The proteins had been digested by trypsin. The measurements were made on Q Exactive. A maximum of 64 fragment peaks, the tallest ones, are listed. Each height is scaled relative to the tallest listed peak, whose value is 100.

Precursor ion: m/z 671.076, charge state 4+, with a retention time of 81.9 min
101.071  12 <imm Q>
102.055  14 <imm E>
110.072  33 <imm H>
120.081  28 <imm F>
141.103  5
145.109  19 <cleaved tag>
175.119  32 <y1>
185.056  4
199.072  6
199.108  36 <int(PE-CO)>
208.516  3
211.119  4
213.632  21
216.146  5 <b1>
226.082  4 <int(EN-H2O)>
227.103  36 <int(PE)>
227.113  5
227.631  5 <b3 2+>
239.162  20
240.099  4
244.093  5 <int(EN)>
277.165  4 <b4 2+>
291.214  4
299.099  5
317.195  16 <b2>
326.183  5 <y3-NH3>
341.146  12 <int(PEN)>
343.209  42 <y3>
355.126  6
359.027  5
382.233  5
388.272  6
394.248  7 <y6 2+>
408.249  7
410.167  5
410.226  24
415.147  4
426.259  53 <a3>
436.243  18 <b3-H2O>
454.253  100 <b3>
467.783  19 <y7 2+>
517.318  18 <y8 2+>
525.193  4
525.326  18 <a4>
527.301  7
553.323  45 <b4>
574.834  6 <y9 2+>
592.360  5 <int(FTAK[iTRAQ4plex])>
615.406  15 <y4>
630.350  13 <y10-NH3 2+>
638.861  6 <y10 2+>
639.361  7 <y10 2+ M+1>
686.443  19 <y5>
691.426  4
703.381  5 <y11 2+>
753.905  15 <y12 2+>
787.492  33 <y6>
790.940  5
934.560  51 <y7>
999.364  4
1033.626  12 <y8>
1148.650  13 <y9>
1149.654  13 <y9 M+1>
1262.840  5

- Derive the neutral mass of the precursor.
  2680.275 Da, found by subtracting 1.00728 from the m/z and multiplying the difference by 4.

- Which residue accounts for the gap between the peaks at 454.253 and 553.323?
  The match is valine (V): gap 99.070, residue mass 99.068.

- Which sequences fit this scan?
  [iTRAQ4plex]-ATHVPENS[Phospho]DTEQDVFTAK[iTRAQ4plex]PAR
Est. probability: 95%
Alternatives: [iTRAQ4plex]-ATHVPENSDT[Phospho]EQDVFTAK[iTRAQ4plex]PAR (prob. 5%)

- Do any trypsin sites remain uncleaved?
  No missed cleavages.

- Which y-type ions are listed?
  y1, y3, y4, y5, y6, y7, y8, y9, y10, y11 and y12.

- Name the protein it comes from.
  Zinc finger protein 106 (Znf106, O88466), residues 1374 to 1394 (shared; other genes: 1).

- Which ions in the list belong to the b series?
  b1, b2, b3 and b4.